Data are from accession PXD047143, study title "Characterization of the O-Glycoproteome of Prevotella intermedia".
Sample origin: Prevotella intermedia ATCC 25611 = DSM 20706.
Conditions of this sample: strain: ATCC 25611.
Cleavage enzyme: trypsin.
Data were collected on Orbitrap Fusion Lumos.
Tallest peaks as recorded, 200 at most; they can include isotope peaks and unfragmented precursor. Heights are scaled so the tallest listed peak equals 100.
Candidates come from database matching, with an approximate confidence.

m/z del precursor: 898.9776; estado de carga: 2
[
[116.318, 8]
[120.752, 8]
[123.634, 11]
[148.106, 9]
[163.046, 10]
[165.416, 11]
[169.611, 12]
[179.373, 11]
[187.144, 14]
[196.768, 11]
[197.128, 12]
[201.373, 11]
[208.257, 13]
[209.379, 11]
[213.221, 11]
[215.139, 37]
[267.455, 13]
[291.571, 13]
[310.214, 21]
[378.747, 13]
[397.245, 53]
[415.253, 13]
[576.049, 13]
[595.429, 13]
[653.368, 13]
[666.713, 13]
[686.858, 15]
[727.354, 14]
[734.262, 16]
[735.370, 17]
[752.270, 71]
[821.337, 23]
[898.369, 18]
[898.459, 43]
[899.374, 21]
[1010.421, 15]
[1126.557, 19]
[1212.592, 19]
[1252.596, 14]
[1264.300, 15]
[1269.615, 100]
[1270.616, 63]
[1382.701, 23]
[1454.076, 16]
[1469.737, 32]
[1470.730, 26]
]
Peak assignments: 653.368 y5, 1212.592 y10, 1269.615 y11, 1382.701 y12, 1469.737 y13, 735.370 y13²⁺, 215.139 b2, 415.253 b4, 1252.596 y11-NH3, 197.128 b2-H2O, 310.214 b3-H2O, 397.245 b4-H2O, 187.144 a2, 1270.616 y11+i, 1470.730 y13+i
Sequence: ITISLGSNTEQQQHIK
Confidence in the match: strong, 90%
Competing matches: n/a
Error: -1.2 ppm
Matched intensity: 48%
Bonds covered: 6 of 15
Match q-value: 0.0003
From protein: 2-amino-4-hydroxy-6-hydroxymethyldihydropteridine pyrophosphokinase (CTM46_04875, A0A2D3LJU8)
Location: 3-18
Observed mass: 1795.941 Da
Residues the ladder does not order: I1-T2, S7-Q11, Q12-K16